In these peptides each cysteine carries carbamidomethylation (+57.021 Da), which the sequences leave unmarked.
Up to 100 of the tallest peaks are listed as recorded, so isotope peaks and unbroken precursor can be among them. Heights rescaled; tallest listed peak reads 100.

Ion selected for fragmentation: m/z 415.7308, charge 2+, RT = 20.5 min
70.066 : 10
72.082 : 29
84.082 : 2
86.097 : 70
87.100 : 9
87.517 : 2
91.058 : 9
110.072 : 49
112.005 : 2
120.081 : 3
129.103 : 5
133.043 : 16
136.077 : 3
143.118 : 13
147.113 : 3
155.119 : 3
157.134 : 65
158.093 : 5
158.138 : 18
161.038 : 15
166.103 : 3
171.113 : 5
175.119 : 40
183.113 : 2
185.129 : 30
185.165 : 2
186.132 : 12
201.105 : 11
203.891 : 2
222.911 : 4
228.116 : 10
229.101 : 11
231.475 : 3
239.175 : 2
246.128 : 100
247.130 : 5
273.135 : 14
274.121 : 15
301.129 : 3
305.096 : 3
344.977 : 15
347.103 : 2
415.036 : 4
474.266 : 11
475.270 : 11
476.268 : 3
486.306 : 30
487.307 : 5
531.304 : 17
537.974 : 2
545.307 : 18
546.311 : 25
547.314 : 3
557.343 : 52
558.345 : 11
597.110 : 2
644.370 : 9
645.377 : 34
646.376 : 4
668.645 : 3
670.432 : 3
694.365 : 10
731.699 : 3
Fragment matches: 175.119 = y1 +R | 486.306 = y4 +PTL | 557.343 = y5 +A | 670.432 = y6 +I | 274.121 = b2 +CI | 158.093 = y1-NH3 | 133.043 = a1 | 246.128 = a2 | 157.134 = IA-CO internal | 185.129 = IA internal | 70.066 = imm P | 86.097 = imm L/I | 87.100 = imm L/I isotope | 158.138 = IA-CO internal isotope | 247.130 = a2 isotope | 487.307 = y4 isotope | 558.345 = y5 isotope
Putative IDs:
- CIAPTLR 95%
Modified residues: only the fixed ones | Elemental formula: C35H63N11O10S | Theoretical neutral mass: 829.4480 Da | Bonds covered: 4 of 6 | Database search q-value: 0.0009

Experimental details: The biological material was derived from Sordaria macrospora. Recorded for this sample: genotype: wild type; medium: SWG medium. Digestion was done with trypsin. For these measurements the instrument was Q Exactive HF and fragmentation was done by HCD.